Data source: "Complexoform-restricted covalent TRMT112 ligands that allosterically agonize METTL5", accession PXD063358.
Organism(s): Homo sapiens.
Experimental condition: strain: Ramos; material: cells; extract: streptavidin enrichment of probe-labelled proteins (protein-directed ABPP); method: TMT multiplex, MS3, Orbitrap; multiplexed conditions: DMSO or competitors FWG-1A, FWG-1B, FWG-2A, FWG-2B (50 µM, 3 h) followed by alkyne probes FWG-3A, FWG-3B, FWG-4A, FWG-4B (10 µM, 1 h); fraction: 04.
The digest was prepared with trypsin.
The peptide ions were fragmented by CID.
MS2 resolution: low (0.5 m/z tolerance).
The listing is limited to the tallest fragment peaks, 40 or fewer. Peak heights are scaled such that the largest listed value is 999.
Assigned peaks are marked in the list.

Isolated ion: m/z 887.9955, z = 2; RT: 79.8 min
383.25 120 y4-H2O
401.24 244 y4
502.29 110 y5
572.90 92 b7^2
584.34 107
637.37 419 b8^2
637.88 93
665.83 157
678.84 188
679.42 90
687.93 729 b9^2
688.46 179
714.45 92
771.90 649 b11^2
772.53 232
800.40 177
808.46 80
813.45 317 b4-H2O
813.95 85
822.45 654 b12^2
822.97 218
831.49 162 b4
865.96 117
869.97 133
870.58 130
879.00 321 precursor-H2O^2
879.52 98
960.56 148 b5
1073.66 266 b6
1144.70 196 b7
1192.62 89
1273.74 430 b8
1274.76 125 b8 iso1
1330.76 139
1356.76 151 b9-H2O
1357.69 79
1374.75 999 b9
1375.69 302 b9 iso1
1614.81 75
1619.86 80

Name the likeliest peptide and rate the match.
[TMTpro]-QRLEEIAETPATI (prob. 99%)

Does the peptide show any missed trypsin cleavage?
It contains 1, located after R2.

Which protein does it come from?
Ras association domain-containing protein 2 (RASSF2, P50749), residues 314 to 326.